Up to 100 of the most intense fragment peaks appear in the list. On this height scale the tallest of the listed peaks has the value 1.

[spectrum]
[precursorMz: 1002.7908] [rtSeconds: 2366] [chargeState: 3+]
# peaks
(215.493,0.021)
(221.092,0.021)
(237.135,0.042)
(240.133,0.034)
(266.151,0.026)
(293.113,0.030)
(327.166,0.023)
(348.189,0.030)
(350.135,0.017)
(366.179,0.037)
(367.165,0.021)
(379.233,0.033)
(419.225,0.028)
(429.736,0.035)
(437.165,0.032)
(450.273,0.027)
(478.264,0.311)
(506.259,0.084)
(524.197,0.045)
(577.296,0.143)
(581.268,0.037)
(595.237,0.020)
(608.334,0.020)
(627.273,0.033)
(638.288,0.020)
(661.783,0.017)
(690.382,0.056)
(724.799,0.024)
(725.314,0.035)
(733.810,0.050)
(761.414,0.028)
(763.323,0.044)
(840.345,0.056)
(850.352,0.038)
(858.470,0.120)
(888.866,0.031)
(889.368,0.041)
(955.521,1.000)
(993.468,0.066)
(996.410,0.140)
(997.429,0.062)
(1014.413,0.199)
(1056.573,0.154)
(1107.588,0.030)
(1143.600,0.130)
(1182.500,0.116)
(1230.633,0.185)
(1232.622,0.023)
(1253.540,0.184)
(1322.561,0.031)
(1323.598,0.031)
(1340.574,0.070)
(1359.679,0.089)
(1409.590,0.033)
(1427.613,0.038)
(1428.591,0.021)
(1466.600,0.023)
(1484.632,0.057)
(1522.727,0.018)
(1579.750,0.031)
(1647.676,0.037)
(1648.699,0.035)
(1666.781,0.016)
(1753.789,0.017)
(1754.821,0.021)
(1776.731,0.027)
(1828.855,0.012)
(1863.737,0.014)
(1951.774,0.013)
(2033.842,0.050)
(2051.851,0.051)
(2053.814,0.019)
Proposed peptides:
1) VHESQGSDSSPAASSGYESSTPPAIASANSK: very strong
Molecular formula: C123H192N36O52
Precursor mass error: +0.6 ppm
Share of listed intensity explained: 88%
Bond coverage: 24 of 30
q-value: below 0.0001
Taxon: Mus musculus
Measured neutral mass: 3005.351 Da
Residues whose order the peaks leave open: V1-H2, S4-Q5, P11-A12, N29-K31
Annotation:
y10: 955.521
y10^2+: 478.264
b10: 1014.413
y13: 1230.633
b13: 1253.540
y11: 1056.573
y6: 577.296
b10-H2O: 996.410
y12: 1143.600
y9: 858.470
b12: 1182.500
y14: 1359.679
y5: 506.259
b14: 1340.574
b16: 1484.632
y7: 690.382
b8: 840.345
b21: 2051.851
b16-H2O^2+: 733.810
b21-H2O: 2033.842
b2: 237.135
b18^2+ M+1: 889.368
b15: 1427.613
b5: 581.268
b3: 366.179
b17: 1647.676
b7: 725.314
y9^2+: 429.736
PAA internal: 240.133
b15-H2O: 1409.590
b13^2+: 627.273
PPAI internal: 379.233
SGYE internal: 437.165
b14-H2O: 1322.561
b18^2+: 888.866
y16: 1579.750
YE internal: 293.113
y3: 348.189
y8: 761.414
y4: 419.225
b18: 1776.731
PPAIA internal: 450.273
PPA internal: 266.151
b16-H2O: 1466.600
SPAA internal: 327.166
GY internal: 221.092
b6: 638.288
y15: 1522.727
GYE internal: 350.135
b14-H2O^2+: 661.783
y17: 1666.781
b19: 1863.737

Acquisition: The sample originates from Mus musculus. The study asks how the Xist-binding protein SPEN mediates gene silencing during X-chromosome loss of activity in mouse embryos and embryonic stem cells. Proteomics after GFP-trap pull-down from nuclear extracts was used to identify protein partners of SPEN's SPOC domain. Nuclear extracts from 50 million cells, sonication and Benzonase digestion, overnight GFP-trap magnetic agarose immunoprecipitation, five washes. The sample: material: nuclear extract; extract: GFP-trap immunoprecipitate. The protease here was trypsin. Instrument = Q Exactive HF-X; fragmentation = HCD.